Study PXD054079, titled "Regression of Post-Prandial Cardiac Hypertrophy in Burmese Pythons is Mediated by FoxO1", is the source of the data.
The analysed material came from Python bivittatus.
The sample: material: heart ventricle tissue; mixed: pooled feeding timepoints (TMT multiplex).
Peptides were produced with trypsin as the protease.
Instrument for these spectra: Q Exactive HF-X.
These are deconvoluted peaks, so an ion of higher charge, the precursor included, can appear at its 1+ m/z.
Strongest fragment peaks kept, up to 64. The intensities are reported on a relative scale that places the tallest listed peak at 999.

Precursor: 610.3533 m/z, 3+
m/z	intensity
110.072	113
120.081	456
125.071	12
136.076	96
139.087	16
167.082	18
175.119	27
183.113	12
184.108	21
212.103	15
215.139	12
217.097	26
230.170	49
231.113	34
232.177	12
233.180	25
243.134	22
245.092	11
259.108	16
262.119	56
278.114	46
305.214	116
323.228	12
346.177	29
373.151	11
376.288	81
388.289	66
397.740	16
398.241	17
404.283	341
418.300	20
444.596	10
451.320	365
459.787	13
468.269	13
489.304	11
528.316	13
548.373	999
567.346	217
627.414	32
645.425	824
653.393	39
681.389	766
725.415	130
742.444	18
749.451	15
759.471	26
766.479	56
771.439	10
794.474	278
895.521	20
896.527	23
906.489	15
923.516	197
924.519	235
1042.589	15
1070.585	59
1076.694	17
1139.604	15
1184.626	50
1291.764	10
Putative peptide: (+304.21)-VYNLEFNPPK(+304.21) 0.99
PTMs: a TMTpro tag on the N-terminus and a TMTpro tag on K10
Theoretical neutral mass: 1828.0380 Da
Precursor error: +0.0 ppm
Matched intensity: 83%
Cleavages seen: 9 of 9
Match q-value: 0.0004
Taxon: Python bivittatus
Order taken from the database: none
Peak annotations: {"y1 +K(+304.21)": 451.320, "y2 +P": 548.373, "y3 +P": 645.425, "y4 +N": 759.471, "b1 +(+304.21)-V": 404.283, "b2 +Y": 567.346, "b3 +N": 681.389, "b4 +L": 794.474, "b5 +E": 923.516, "b6 +F": 1070.585, "b7 +N": 1184.626, "y3-18": 627.414, "y4-17": 742.444, "b5-17": 906.489, "a1": 376.288, "a3": 653.393, "a4": 766.479, "a5": 895.521, "a6": 1042.589, "NP-28 internal": 184.108, "NP internal": 212.103, "LE-28 internal": 215.139, "LE internal": 243.134, "FN internal": 262.119, "YN internal": 278.114, "imm(F)": 120.081, "imm(Y)": 136.076, "cleaved tag": 305.214}